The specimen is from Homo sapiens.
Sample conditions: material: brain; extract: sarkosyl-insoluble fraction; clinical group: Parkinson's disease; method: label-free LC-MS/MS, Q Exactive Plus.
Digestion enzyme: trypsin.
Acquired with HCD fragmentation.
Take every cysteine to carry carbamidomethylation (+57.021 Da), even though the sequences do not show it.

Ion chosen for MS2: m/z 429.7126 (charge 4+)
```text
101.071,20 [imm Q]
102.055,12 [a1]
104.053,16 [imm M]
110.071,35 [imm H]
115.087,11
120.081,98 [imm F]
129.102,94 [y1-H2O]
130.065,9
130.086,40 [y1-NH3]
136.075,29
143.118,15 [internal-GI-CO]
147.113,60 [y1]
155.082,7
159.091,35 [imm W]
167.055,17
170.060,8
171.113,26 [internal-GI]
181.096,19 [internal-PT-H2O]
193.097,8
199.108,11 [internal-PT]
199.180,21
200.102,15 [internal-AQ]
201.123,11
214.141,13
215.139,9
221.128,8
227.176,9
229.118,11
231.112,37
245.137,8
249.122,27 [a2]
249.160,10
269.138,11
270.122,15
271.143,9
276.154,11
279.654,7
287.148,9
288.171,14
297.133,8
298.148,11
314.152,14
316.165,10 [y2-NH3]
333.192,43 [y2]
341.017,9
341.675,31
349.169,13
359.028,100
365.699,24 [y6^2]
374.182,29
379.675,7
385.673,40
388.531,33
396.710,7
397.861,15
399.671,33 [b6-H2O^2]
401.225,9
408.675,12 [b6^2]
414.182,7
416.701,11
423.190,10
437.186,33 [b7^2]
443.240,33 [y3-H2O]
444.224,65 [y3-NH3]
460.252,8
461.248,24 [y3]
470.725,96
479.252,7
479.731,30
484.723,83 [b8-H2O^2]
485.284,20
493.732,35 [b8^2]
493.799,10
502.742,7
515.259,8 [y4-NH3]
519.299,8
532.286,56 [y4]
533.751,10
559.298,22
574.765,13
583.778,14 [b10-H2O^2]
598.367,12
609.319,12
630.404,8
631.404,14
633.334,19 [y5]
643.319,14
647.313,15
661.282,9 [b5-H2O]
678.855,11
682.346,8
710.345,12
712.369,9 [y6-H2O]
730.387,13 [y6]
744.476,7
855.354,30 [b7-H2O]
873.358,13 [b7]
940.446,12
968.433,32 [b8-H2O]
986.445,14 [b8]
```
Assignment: EFMDRHGIPTAQWK
How sure: 0.99
Modifications: none
Precursor error: -2.1 ppm
Share of listed intensity explained: 53%
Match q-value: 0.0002
Protein match: Trifunctional purine biosynthetic protein adenosine-3 (GART, P22102)
Order not shown by the fragments: E1-H6